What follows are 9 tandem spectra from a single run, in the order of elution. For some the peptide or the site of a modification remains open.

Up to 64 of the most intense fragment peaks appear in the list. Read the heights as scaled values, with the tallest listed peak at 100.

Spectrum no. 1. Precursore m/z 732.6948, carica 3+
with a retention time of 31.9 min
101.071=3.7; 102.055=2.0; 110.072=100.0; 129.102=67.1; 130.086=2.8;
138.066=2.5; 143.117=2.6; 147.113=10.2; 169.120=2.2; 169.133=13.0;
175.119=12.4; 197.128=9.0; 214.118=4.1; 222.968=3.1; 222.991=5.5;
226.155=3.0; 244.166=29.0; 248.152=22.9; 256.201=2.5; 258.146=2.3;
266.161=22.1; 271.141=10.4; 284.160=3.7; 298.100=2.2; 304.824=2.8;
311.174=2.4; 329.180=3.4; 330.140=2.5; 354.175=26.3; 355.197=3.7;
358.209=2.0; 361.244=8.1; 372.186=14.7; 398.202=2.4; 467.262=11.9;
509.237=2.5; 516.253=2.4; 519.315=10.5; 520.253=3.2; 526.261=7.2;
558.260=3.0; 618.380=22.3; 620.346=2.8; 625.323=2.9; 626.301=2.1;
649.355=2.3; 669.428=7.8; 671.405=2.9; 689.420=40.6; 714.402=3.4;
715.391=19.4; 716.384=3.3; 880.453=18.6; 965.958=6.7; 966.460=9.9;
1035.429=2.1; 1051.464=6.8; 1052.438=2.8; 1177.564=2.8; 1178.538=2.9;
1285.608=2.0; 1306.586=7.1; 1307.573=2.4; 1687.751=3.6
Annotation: [(147.11, "y1 +K"), (244.17, "y2 +P"), (620.35, "y5 +FTQ"), (880.45, "y7 +PY"), (1306.59, "y10 +EC[Carbamidomethyl]H"), (965.96, "y16^2"), (266.16, "b2 +HK"), (129.10, "y1-H2O"), (130.09, "y1-NH3"), (226.16, "y2-H2O"), (355.20, "y3-NH3"), (248.15, "b2-H2O"), (284.16, "int(PVS)"), (330.14, "int(SNQ)"), (398.20, "int(PVSN)"), (509.24, "int(PYFT)"), (526.26, "int(PVSNQ)"), (101.07, "imm Q"), (102.06, "imm E"), (110.07, "imm H"), (966.46, "y16^2 13C")]
Putative IDs:
1. HKPVSNQVEC[Carbamidomethyl]HPYFTQPK (0.90)
Modified residues: carbamidomethylation on C10
Elemental formula: C98H146N28O28S
Bond coverage: 6 of 17

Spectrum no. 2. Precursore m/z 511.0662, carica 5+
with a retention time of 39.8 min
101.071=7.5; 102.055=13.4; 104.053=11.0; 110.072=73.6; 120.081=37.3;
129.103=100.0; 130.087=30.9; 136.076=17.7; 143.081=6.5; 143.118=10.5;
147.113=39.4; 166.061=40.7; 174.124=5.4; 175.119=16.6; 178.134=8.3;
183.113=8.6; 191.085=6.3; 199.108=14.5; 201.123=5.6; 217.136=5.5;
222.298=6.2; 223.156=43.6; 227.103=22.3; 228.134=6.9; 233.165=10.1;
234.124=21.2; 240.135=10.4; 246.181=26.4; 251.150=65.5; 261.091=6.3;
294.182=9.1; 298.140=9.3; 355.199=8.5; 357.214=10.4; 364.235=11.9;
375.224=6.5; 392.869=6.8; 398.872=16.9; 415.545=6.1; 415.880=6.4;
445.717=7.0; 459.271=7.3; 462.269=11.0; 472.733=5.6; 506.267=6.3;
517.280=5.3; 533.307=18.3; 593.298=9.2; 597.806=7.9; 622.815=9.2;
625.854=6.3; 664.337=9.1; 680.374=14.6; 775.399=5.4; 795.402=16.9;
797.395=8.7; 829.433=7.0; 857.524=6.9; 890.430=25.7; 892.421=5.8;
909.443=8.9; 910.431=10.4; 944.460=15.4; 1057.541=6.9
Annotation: [(147.11, "y1 +K"), (246.18, "y2 +V"), (375.22, "y3 +E"), (506.27, "y4 +M"), (593.30, "y5 +S"), (664.34, "y6 +A"), (890.43, "y8 +PE"), (445.72, "y8^2"), (622.82, "y11^2 +PEK"), (415.55, "y11^3"), (251.15, "b2 +IH"), (364.24, "b3 +I"), (129.10, "y1-H2O"), (130.09, "y1-NH3"), (357.21, "y3-H2O"), (223.16, "a2"), (199.11, "int(PE-CO)"), (227.10, "int(PE)"), (261.09, "int(ME)"), (298.14, "int(PEA)"), (355.20, "int(PEK)"), (102.06, "imm E"), (104.05, "imm M"), (110.07, "imm H"), (120.08, "imm F"), (415.88, "y11^3 13C")]
Putative IDs:
1. IHIFNERPGKDPEKPEASMEVK (0.90)
Modified residues: none
Elemental formula: C112H179N31O35S
Bond coverage: 10 of 21

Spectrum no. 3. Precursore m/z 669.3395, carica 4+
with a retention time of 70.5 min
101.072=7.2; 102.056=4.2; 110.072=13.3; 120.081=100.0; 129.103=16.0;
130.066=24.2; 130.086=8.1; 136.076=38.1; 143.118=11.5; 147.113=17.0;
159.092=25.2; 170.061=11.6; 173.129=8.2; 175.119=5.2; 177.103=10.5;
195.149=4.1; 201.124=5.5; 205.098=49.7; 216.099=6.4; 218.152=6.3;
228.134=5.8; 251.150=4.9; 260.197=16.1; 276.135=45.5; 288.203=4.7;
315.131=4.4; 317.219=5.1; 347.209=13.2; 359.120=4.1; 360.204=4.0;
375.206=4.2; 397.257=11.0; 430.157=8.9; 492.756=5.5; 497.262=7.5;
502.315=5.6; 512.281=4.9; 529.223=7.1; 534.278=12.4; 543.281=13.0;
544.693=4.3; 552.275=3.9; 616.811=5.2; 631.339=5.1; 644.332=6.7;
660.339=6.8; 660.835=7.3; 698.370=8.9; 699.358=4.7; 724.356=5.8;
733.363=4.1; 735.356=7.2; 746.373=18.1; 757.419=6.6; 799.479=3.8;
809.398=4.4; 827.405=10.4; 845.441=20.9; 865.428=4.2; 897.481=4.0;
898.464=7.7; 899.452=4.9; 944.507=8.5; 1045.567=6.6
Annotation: [(147.11, "y1 +K"), (218.15, "y2 +A"), (317.22, "y3 +V"), (631.34, "y6 +ENA"), (746.37, "y7 +D"), (845.44, "y8 +V"), (944.51, "y9 +V"), (1045.57, "y10 +T"), (616.81, "y22^4"), (129.10, "y1-H2O"), (130.09, "y1-NH3"), (201.12, "y2-NH3"), (315.13, "int(ENA)"), (359.12, "int(DEN)"), (430.16, "int(DENA)"), (102.06, "imm E"), (110.07, "imm H"), (120.08, "imm F"), (136.08, "imm Y")]
Putative IDs:
1. PIHHFLGISTFSQ[Deamidated]YTVVDENAVAK (0.45)
2. PIHHFLGISTFSQYTVVDENAVAK as its M+1 isotope (0.45)
A deamidated peptide is hard to tell from a heavier isotope of the unmodified one.

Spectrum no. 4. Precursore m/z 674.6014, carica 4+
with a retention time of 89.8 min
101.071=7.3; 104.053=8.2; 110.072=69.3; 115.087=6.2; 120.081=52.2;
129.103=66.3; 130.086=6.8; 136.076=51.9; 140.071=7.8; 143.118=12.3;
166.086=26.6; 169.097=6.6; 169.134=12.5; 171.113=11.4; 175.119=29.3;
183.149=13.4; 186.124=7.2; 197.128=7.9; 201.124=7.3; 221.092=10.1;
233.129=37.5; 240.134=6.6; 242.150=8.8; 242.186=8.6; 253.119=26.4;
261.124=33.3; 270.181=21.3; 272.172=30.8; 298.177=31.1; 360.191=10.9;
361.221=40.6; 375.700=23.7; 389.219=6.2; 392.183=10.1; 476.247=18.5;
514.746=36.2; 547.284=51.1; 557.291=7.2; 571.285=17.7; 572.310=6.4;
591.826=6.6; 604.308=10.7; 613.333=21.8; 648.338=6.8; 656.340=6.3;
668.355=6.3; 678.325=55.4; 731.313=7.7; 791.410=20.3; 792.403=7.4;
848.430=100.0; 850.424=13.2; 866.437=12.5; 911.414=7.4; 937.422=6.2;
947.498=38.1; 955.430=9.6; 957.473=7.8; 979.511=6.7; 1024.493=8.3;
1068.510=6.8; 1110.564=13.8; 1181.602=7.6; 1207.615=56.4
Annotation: [(175.12, "y1 +R"), (361.22, "y3 +SV"), (476.25, "y4 +D"), (547.28, "y5 +A"), (678.33, "y6 +M"), (791.41, "y7 +L"), (848.43, "y8 +G"), (947.50, "y9 +V"), (1110.56, "y10 +Y"), (1207.62, "y11 +P"), (604.31, "y11^2"), (668.36, "y12^2 +K"), (792.40, "b7-CH4SO"), (143.12, "int(GL-CO)"), (169.10, "int(PA)"), (171.11, "int(GL)"), (233.13, "int(PY-CO)"), (242.19, "int(LK)"), (261.12, "int(PY)"), (270.18, "int(VGL)"), (360.19, "int(PYV)"), (389.22, "int(KPY)"), (392.18, "int(YDI)"), (731.31, "int(PAFHYD)"), (104.05, "imm M"), (110.07, "imm H"), (120.08, "imm F"), (136.08, "imm Y")]
Putative IDs:
1. [Acetyl]-M[Oxidation]LTPAFHYDILKPYVGLMADSVR (0.90)
Modified residues: acetylation on the N-terminus and oxidation on M1
Elemental formula: C124H191N29O34S2
Bond coverage: 11 of 22

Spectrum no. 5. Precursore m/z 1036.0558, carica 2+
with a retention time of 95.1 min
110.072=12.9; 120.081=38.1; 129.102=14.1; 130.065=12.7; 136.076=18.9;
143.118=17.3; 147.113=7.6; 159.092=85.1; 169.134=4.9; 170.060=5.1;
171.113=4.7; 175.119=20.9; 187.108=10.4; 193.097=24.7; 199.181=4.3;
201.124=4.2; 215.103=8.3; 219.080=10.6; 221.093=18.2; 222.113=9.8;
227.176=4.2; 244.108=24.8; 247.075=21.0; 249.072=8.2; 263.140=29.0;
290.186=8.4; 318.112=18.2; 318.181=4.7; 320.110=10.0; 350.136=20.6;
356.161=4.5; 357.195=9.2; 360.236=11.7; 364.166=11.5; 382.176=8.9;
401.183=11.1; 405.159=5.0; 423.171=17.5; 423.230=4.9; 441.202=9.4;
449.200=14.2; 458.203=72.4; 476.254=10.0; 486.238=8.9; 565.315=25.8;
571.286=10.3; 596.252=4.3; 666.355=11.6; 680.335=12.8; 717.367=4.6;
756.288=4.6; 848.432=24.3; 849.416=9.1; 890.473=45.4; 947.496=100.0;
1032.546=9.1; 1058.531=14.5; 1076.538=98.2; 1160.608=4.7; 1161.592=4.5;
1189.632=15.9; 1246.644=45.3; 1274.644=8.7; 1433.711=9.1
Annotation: [(175.12, "y1 +R"), (423.23, "y3 +FT"), (565.32, "y5 +AA"), (680.34, "y6 +D"), (890.47, "y8 +PI"), (947.50, "y9 +G"), (1076.54, "y10 +E"), (1189.63, "y11 +I"), (1246.64, "y12 +G"), (1058.53, "y10-H2O"), (143.12, "int(GI-CO)"), (171.11, "int(GI)"), (187.11, "int(DV-CO)"), (215.10, "int(DV)"), (244.11, "int(WG)"), (357.20, "int(WGI)"), (401.18, "int(DVW)"), (458.20, "int(DVWG)"), (486.24, "int(WGIE)"), (120.08, "imm F"), (159.09, "imm W")]
Putative IDs:
1. [Acetyl]-LIRDVWGIEGPIDAAFTR (0.99)
Modified residues: acetylation on the N-terminus
Elemental formula: C95H147N25O27
Bond coverage: 9 of 17

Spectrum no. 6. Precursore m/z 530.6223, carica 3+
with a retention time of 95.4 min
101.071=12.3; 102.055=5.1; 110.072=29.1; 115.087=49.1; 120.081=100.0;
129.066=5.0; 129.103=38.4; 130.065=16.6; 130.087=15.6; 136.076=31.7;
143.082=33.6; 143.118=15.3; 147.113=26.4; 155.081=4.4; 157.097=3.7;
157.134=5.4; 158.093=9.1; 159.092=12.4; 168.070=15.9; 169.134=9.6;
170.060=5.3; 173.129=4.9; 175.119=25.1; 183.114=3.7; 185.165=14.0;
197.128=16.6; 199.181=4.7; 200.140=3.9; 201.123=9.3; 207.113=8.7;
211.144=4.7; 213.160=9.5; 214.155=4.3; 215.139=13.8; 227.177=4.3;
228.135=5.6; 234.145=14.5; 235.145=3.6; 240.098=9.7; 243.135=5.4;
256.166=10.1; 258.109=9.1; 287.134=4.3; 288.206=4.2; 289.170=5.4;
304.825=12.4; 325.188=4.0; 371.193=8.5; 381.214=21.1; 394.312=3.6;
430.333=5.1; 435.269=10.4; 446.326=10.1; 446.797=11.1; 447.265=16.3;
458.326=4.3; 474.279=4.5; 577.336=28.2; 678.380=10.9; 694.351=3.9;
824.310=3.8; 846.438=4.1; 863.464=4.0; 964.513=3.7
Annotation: [(147.11, "y1 +K"), (234.15, "y2 +S"), (381.21, "y3 +F"), (577.34, "y5 +PV"), (289.17, "y5^2"), (678.38, "y6 +T"), (863.46, "y8 +GQ"), (964.51, "y9 +T"), (143.08, "b1 +[Carbamyl]-V"), (256.17, "b2 +L"), (129.10, "y1-H2O"), (130.09, "y1-NH3"), (846.44, "y8-NH3"), (115.09, "a1"), (169.13, "int(PV-CO)"), (197.13, "int(PV)"), (215.14, "int(LT)"), (240.10, "int(EQ-H2O)"), (243.14, "int(LE)"), (258.11, "int(EQ)"), (287.13, "int(TGQ)"), (371.19, "int(LEQ)"), (101.07, "imm Q"), (102.06, "imm E"), (120.08, "imm F")]
Putative IDs:
1. [Carbamyl]-VLEQLTGQTPVFSK (0.99)
Modified residues: carbamylation on the N-terminus
Elemental formula: C71H116N18O23
Bond coverage: 9 of 13

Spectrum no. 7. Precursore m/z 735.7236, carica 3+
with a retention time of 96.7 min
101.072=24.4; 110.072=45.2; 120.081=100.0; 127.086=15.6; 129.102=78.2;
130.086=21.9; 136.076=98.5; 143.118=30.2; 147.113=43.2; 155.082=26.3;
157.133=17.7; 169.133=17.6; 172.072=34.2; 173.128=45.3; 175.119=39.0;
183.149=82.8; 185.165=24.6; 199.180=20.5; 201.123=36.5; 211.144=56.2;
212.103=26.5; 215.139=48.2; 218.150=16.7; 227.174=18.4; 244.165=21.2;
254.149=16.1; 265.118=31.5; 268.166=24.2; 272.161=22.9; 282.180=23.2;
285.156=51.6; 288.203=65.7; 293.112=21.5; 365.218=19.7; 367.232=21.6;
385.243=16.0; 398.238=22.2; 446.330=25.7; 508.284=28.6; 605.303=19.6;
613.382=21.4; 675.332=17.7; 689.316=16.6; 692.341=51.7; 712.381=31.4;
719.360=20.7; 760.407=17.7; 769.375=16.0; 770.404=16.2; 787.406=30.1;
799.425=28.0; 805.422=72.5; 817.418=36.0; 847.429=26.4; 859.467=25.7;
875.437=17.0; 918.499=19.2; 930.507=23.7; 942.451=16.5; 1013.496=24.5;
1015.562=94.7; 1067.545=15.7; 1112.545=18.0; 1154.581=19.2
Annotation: [(147.11, "y1 +K"), (218.15, "y2 +A"), (605.30, "y6"), (692.34, "y7 +S"), (805.42, "y8 +L"), (918.50, "y9 +I"), (1015.56, "y10 +P"), (508.28, "y10^2"), (293.11, "b2 +YE"), (675.33, "b6"), (875.44, "b8 +LS"), (129.10, "y1-H2O"), (130.09, "y1-NH3"), (201.12, "y2-NH3"), (787.41, "y8-H2O"), (770.40, "b7-H2O"), (265.12, "a2"), (282.18, "int(PLA)"), (136.08, "imm Y")]
Putative IDs:
1. YEPLATLSTDVPILSC[Carbamidomethyl]GGLAK (0.99)
Modified residues: carbamidomethylation on C16
Elemental formula: C98H161N23O32S
Bond coverage: 10 of 20

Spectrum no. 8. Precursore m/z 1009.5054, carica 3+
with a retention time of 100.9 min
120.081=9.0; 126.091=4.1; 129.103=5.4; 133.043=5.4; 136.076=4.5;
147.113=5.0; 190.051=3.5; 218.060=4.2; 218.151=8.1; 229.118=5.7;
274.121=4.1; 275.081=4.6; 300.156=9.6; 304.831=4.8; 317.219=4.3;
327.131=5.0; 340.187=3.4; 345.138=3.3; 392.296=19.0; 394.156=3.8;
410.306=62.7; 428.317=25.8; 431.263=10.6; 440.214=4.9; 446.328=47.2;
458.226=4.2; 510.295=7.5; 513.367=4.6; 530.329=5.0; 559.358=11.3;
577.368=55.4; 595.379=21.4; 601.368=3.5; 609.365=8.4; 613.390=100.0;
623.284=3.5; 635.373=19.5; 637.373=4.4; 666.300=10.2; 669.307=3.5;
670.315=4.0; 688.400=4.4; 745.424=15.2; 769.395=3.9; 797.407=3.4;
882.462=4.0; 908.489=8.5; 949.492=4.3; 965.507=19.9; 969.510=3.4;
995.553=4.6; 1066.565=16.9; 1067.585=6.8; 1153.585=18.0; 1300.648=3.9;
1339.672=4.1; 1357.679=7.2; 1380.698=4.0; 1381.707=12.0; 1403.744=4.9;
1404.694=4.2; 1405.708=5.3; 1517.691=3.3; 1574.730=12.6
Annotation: [(147.11, "y1 +K"), (218.15, "y2 +A"), (317.22, "y3 +V"), (431.26, "y4 +N"), (530.33, "y5 +V"), (601.37, "y6 +A"), (688.40, "y7 +S"), (745.42, "y8 +G"), (908.49, "y9 +Y"), (965.51, "y10 +G"), (1153.59, "y12 +ST"), (1300.65, "y13 +F"), (1357.68, "y14 +G"), (1574.73, "y16 +GC[Carbamidomethyl]"), (229.12, "b2 +ID"), (300.16, "b3 +A"), (458.23, "b5 +AS"), (797.41, "b8 +PLE"), (129.10, "y1-H2O"), (440.21, "b5-H2O"), (949.49, "b9-H2O"), (275.08, "int(GC[Carbamidomethyl]G)"), (340.19, "int(PLE)"), (510.30, "int(PLEK[Acetyl])"), (609.37, "int(PLEK[Acetyl]V)"), (769.40, "int(PLEK[Acetyl]VC[Carbamidomethyl])"), (120.08, "imm F"), (126.09, "imm K(ac)-NH3"), (133.04, "imm C(cam)"), (136.08, "imm Y")]
Putative IDs:
1. IDAASPLEK[Acetyl]VC[Carbamidomethyl]LIGC[Carbamidomethyl]GFSTGYGSAVNVAK (0.99)
Modified residues: acetylation on K9, carbamidomethylation on C11 and carbamidomethylation on C15
Elemental formula: C132H212N34O43S2
Bond coverage: 18 of 28

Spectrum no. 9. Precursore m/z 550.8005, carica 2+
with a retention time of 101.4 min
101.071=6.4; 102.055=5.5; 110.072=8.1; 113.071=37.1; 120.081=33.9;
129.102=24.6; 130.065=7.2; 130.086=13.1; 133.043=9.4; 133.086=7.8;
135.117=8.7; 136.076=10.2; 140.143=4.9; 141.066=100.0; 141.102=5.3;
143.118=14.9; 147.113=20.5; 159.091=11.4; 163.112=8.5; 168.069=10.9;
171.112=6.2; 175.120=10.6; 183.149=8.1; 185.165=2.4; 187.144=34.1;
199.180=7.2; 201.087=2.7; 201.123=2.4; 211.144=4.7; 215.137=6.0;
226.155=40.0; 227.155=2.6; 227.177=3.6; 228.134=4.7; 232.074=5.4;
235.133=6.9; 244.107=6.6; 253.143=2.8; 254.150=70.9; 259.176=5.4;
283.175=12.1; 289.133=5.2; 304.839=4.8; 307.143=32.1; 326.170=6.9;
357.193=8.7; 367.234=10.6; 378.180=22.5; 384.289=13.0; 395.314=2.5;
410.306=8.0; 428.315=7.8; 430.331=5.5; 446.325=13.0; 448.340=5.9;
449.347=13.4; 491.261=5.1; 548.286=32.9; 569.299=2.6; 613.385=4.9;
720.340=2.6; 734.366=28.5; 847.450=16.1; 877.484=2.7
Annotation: [(147.11, "y1 +K"), (307.14, "y2 +C[Carbamidomethyl]"), (378.18, "y3 +A"), (491.26, "y4 +L"), (548.29, "y5 +G"), (734.37, "y6 +W"), (847.45, "y7 +L"), (141.07, "b1 +[Carbamyl]-P"), (254.15, "b2 +I"), (367.23, "b3 +L"), (129.10, "y1-H2O"), (130.09, "y1-NH3"), (289.13, "y2-H2O"), (113.07, "a1"), (226.16, "a2"), (143.12, "int(GL-CO)"), (171.11, "int(GL)"), (199.18, "int(IL-CO)"), (227.18, "int(IL)"), (232.07, "int(AC[Carbamidomethyl])"), (244.11, "int(WG)"), (357.19, "int(LWG)"), (133.04, "imm C(cam)"), (159.09, "imm W")]
Putative IDs:
1. [Carbamyl]-PILWGLAC[Carbamidomethyl]K (0.99)
Modified residues: carbamylation on the N-terminus and carbamidomethylation on C8
Elemental formula: C51H81N13O12S
Bond coverage: 8 of 8

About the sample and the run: Species sampled: Homo sapiens. Sample details: material: liver tissue; method: LC-MS/MS, Q Exactive HF. Cleavage enzyme: trypsin. Fragmentation method: HCD.